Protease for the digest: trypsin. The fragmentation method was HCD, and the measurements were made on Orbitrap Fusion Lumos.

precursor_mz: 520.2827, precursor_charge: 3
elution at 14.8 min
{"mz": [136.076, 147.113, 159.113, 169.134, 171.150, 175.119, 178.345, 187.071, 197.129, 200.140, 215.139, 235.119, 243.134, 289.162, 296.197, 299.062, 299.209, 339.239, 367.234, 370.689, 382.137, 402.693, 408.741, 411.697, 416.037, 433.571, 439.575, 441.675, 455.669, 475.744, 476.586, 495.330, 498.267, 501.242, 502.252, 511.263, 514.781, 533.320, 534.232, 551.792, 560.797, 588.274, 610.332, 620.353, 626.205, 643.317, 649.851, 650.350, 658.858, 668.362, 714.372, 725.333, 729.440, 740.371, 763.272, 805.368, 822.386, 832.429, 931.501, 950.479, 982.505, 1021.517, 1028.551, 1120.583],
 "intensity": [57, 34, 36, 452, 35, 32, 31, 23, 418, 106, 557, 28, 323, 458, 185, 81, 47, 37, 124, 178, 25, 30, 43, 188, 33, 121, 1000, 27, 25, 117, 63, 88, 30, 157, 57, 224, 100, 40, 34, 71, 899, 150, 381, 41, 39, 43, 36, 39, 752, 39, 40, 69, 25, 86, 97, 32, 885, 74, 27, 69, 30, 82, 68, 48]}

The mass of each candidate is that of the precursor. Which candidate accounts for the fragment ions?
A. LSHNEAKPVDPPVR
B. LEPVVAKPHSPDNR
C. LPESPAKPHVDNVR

Choose B, LEPVVAKPHSPDNR.

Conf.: confident, 99%
Annotated peaks:
- internal PV-CO, 169.134
- y_1, 175.119
- internal PV, 197.129
- internal AK, 200.140
- a_2, 215.139
- internal PH, 235.119
- b_2, 243.134
- y_2, 289.162
- internal PVV, 296.197
- internal VAK, 299.209
- internal PVVA, 367.234
- y_7-H2O++, 402.693
- y_7++, 411.697
- y_12+++, 439.575
- y_8++, 475.744
- internal PVVAK, 495.330
- y_4, 501.242
- y_9++, 511.263
- internal PHSPD, 534.232
- y_10-H2O++, 551.792
- y_10++, 560.797
- y_5, 588.274
- y_11++, 610.332
- y_12-H2O++, 649.851
- y_12-NH3++, 650.350
- y_12++, 658.858
- y_13-H2O++, 714.372
- y_6, 725.333
- y_7-NH3, 805.368
- y_7, 822.386
- y_8, 950.479
- y_9, 1021.517
- y_10, 1120.583